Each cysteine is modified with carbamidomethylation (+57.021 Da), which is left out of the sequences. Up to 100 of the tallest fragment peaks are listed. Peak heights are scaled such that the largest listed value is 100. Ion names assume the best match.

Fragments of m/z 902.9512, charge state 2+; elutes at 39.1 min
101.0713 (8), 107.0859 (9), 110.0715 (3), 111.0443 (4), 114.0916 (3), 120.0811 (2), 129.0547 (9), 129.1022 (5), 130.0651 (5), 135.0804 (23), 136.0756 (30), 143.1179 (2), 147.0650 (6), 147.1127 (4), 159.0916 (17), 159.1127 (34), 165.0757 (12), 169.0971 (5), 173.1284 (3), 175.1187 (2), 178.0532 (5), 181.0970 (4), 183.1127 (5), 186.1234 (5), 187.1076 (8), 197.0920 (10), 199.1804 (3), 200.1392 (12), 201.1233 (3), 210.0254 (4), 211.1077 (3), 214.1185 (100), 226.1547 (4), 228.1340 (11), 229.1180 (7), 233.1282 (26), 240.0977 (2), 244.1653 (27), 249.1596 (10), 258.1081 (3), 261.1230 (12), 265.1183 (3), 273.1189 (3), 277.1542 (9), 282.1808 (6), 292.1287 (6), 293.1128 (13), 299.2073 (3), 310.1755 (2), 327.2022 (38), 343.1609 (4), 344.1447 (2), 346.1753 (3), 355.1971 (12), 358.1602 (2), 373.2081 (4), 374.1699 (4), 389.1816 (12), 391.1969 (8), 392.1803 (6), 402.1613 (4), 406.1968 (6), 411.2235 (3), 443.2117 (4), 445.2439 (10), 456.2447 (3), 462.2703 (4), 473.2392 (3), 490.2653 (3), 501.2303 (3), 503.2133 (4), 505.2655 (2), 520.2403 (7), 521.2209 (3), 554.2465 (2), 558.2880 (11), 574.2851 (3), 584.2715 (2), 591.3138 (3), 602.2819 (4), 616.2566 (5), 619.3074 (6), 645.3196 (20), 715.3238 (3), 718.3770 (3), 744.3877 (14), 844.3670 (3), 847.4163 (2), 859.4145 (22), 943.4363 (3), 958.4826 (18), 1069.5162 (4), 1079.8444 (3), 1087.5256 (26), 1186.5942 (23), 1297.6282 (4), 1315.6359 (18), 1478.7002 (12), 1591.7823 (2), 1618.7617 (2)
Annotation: 101.0713 -> imm Q | 129.1022 -> y1-H2O | 136.0756 -> imm Y | 147.1127 -> y1 | 159.1127 -> internal VS-CO | 169.0971 -> internal VS-H2O | 186.1234 -> a2 | 187.1076 -> internal VS | 197.0920 -> b2-NH3 | 200.1392 -> internal NL-CO | 201.1233 -> internal EV-CO | 211.1077 -> internal EV-H2O | 214.1185 -> b2 | 226.1547 -> y2-H2O | 228.1340 -> internal NL | 229.1180 -> internal EV | 240.0977 -> internal QE-H2O | 244.1653 -> y2 | 249.1596 -> internal LY-CO | 258.1081 -> internal QE | 265.1183 -> internal YE-CO | 273.1189 -> internal SGQ | 277.1542 -> internal LY | 293.1128 -> internal YE | 299.2073 -> a3 | 310.1755 -> b3-NH3 | 327.2022 -> b3 | 344.1447 -> internal EVD | 355.1971 -> y3-H2O | 358.1602 -> internal EVE | 373.2081 -> y3 | 374.1699 -> internal YEV-H2O | 391.1969 -> internal NLY | 392.1803 -> internal YEV | 402.1613 -> internal SGQE | 406.1968 -> internal LYE | 443.2117 -> internal VEVD | 462.2703 -> a4 | 473.2392 -> b4-NH3 | 490.2653 -> b4 | 505.2655 -> internal LYEV | 520.2403 -> internal NLYE | 521.2209 -> internal YEVE | 558.2880 -> y5 | 591.3138 -> a5 | 602.2819 -> b5-NH3 | 619.3074 -> b5 | 645.3196 -> y6 | 718.3770 -> b6 | 744.3877 -> y7 | 847.4163 -> b7 | 859.4145 -> y8 | 958.4826 -> y9 | 1069.5162 -> y10-H2O | 1087.5256 -> y10 | 1186.5942 -> y11 | 1297.6282 -> y12-H2O | 1315.6359 -> y12 | 1478.7002 -> y13 | 1591.7823 -> y14
Possible identities:
  VNLYEVEVDVSGQEPK, probability 0.99
Mods: none; Elemental formula: C79H125N19O29; Stretches of unproven order: V1-N2, G12-Q13

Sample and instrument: Sample species: Macrostomum lignano. The sample: strain: DV1; material: adhesive footprints. Proteolysis was carried out with trypsin. Acquisition details: instrument Q Exactive, fragmentation HCD.